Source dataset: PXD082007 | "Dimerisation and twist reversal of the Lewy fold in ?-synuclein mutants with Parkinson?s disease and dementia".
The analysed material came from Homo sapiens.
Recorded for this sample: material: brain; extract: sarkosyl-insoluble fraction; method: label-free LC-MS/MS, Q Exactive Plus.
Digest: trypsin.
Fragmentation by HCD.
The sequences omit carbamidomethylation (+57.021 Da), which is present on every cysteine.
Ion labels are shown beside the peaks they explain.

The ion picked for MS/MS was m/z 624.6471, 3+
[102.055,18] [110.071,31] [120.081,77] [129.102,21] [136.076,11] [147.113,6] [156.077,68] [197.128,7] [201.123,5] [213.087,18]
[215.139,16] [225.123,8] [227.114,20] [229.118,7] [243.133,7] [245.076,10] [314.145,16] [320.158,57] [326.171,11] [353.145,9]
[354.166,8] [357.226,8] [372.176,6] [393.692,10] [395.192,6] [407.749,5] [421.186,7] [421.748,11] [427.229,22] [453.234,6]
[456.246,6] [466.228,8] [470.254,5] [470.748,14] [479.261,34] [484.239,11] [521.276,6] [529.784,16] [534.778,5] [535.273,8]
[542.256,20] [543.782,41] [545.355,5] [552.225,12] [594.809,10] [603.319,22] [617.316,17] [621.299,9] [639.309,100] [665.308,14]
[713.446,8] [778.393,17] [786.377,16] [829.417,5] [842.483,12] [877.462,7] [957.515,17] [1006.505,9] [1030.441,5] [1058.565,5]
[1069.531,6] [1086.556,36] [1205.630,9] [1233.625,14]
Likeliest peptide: no confident match
Neutral mass: 1870.919 Da